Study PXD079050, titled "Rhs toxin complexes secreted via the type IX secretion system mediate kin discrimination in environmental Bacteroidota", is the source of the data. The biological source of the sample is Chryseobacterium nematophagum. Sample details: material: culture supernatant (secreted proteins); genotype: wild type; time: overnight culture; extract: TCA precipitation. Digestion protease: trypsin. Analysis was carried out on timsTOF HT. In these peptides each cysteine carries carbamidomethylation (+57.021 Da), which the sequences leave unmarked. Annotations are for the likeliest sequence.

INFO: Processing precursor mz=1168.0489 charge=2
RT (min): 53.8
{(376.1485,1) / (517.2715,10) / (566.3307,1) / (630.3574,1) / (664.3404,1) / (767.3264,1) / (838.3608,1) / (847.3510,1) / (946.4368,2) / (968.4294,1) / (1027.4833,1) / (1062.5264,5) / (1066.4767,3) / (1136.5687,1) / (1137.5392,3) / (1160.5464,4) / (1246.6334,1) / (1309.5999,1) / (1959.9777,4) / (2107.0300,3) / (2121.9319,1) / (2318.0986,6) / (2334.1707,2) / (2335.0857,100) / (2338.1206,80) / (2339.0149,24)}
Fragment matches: 2335.0857 [precursor] | 517.2715 [y5] | 1066.4767 [b9] | 767.3264 [b6] | 630.3574 [y6] | 376.1485 [b3] | 1027.4833 [y9] | 838.3608 [b7]
Proposed peptide: YPDVEYAEVLESM(+15.99)YLPASSR, probability 90%
Molecular formula: C104H155N23O36S
Calculated mass: 2334.0726 Da
Precursor mass error: +4.6 ppm
Explained intensity: 46%
Bond coverage: 7 of 19
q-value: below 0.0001
Neutral mass: 2334.083 Da
Stretches of unproven order: Y1-D3, V4-Y6, E8-V9, L10-E11, S12-Y14, P16-R20